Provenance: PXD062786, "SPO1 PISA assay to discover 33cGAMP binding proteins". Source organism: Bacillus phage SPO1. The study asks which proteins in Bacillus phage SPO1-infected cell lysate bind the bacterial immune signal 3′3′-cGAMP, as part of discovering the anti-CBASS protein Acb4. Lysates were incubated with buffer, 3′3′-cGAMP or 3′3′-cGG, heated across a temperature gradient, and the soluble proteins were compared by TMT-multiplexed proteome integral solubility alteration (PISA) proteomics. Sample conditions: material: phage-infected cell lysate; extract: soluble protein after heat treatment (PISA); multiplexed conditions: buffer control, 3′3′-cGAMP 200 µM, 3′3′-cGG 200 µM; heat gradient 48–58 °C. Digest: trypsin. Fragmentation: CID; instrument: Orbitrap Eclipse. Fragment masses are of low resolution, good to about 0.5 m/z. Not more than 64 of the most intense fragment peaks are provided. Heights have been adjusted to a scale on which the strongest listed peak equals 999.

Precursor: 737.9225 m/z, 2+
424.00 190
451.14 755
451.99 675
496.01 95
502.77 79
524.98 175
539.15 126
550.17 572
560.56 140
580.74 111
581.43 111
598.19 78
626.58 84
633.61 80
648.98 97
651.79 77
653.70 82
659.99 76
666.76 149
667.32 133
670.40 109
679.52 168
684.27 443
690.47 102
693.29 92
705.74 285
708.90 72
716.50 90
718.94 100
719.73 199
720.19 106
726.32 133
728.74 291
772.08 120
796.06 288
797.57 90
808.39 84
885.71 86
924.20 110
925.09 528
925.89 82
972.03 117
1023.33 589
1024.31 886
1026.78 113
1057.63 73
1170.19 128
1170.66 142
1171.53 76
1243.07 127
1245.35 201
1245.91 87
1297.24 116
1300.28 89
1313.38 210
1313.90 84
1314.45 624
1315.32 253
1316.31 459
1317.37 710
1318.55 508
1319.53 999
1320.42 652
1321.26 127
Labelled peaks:
424.00: a1
451.14: y1
539.15: b2
550.17: y2
667.32: b3
728.74: precursor-18^2
796.06: b4
808.39: y4
925.09: b5
925.89: b5 isotope
1023.33: y6
1024.31: b6
Ranked matches: {"(tmtpro)-FSQEEVK(tmtpro)": 0.99}
Mods: a TMTpro tag on the N-terminus and a TMTpro tag on K7
Chemical formula: C54[13C]14H109N11[15N]4O20
Precursor error: -1.4 ppm
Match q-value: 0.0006
Stretches of unproven order: none